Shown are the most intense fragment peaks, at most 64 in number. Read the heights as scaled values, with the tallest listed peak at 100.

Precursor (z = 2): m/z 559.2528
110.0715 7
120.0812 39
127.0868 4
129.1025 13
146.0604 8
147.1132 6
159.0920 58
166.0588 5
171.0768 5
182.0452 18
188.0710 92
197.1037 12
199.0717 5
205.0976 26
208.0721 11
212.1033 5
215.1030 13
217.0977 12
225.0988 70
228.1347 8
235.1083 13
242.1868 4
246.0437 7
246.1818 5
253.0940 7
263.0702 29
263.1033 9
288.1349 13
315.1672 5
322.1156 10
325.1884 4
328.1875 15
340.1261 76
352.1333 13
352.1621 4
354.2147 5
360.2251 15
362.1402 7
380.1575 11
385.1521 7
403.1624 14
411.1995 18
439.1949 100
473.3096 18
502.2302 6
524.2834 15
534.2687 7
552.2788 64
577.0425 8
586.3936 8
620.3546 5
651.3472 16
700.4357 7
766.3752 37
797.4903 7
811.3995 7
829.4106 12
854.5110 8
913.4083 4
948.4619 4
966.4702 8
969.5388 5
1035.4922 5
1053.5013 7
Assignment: SHDVIVDM[+15.9949]W (very high, 99%)
Modifications: oxidation on M8
Calculated mass: 1116.4910 Da
Mass error: +0.0 ppm
Intensity explained: 62%
Bonds covered: 7 of 8
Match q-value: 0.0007
Organism: Caenorhabditis elegans
Observed mass: 1116.491 Da
Fragment matches: 205.0976 (y1), 352.1333 (y2), 225.0988 (b2), 340.1261 (b3), 439.1949 (b4), 552.2788 (b5), 651.3472 (b6), 766.3752 (b7), 913.4083 (b8), 288.1349 (y2-64), 403.1624 (y3-64), 502.2302 (y4-64), 829.4106 (y7-64), 966.4702 (y8-64), 322.1156 (b3-18), 534.2687 (b5-18), 197.1037 (a2), 411.1995 (a4), 524.2834 (a5), 215.1030 (internal-DV), 253.0940 (internal-HD), 263.0702 (internal-DM[+15.9949]), 328.1875 (internal-DVI), 352.1621 (internal-HDV), 362.1402 (internal-VDM[+15.9949]), 110.0715 (imm H), 159.0920 (imm W)

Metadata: Organism of origin: Caenorhabditis elegans. Recorded for this sample: strain: syp-4::ha(ie29); gfp::cosa-1(meIs8); genotype: HA-tagged SYP-4, GFP-tagged COSA-1; material: meiotic nuclei from germline; time: young adult (48 hours after L1); medium: peptone-enriched nematode growth medium with E. coli OP50; treatment: bait: anti-HA antibody (SYP-4::HA); extract: anti-HA immunoprecipitation, in-gel digestion. Protease for the digest: chymotrypsin.